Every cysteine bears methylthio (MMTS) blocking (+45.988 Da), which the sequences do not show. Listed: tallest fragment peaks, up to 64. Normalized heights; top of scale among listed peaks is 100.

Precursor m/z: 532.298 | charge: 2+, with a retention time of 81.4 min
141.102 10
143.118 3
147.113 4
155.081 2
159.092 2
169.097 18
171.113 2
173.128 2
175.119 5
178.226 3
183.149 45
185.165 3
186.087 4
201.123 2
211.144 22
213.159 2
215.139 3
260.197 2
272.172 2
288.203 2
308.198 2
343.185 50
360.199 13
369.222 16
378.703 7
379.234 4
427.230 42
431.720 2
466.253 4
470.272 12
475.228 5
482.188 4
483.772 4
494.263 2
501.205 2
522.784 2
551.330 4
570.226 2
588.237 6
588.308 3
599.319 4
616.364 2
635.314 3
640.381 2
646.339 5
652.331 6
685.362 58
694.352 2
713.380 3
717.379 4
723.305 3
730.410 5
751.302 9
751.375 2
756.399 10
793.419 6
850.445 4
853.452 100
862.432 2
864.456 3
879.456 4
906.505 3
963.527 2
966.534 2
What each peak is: 175.119 = y(1) | 360.199 = y(3) | 475.228 = y(4) | 588.308 = y(5) | 685.362 = y(6) | 343.185 = y(6)²⁺ | 756.399 = y(7) | 378.703 = y(7)²⁺ | 853.452 = y(8) | 427.230 = y(8)²⁺ | 966.534 = y(9) | 483.772 = y(9)²⁺ | 211.144 = b(2) | 308.198 = b(3) | 379.234 = b(4) | 183.149 = a(2) | 141.102 = int(PA-CO) | 169.097 = int(PA) | 186.087 = int(GQ) | 494.263 = int(PAPLD)
ID: PLPAPLDGQR
ID confidence: confident, 99%
Runners-up: nothing close
Modified residues: none
Calculated monoisotopic mass: 1062.5822 Da
Explained intensity: 72%
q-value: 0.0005
Source protein: U4/U6 small nuclear ribonucleoprotein Prp31 (Prpf31, Q8CCF0)
Species: Mus musculus

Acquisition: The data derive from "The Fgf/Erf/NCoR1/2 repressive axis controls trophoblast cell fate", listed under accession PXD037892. The biological material was derived from Mus musculus. Recorded for this sample: strain: TSGFP trophoblast stem cell line; material: trophoblast stem cells; genotype: Tbl1x-3xFlag overexpression; treatment: PD0325901; dose: 3 µM; extract: anti-FLAG co-immunoprecipitation of nuclear extract, on-bead digest; method: Orbitrap Fusion Lumos. Protein cleavage by trypsin. Frag. method: HCD.